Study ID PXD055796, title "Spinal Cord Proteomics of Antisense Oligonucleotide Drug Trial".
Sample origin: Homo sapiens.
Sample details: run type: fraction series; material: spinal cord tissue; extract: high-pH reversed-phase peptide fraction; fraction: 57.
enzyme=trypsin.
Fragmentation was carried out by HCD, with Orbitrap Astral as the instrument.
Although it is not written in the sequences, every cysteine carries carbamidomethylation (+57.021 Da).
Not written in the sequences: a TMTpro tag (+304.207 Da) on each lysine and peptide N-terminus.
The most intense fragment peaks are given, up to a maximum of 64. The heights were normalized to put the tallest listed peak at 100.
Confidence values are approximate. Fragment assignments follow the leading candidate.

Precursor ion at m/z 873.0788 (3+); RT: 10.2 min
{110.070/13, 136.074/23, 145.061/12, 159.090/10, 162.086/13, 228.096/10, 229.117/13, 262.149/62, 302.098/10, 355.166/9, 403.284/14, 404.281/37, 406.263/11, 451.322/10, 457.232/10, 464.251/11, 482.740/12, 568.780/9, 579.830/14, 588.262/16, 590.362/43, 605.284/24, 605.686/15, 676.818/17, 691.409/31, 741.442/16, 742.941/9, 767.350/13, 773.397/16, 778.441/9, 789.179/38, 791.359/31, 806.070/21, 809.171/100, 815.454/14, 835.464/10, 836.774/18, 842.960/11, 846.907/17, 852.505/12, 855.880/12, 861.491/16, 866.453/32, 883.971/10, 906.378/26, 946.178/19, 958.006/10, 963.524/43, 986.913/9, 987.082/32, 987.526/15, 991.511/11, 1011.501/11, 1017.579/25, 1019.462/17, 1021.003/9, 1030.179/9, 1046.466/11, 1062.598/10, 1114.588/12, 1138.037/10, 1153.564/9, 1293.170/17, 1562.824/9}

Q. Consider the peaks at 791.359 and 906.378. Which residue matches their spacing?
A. Gap: 115.019 | Match: aspartate (D) | Residue mass: 115.027

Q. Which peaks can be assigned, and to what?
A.
mz,ion
136.074,Imm-Y
159.090,Imm-W
262.149,y2
302.098,int(DAD)
404.281,b1
588.262,y5-NH3
590.362,b2
605.284,y5
691.409,b3
778.441,b4
791.359,y7
835.464,b5
906.378,y8
963.524,b6
1019.462,y9
1062.598,b7

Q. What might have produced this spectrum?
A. VWTSGQVEEYDLDADDIN[Deamidated]SR, 98%

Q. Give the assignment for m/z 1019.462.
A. Ion: y9. m/z: 1019.462. Corresponds to the last 9 residues (LDADDINSR), charge 1+.

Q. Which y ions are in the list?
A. y2, y5, y7, y8 and y9.

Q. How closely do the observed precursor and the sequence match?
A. The expected m/z is 873.0790, making the error -0.2 ppm.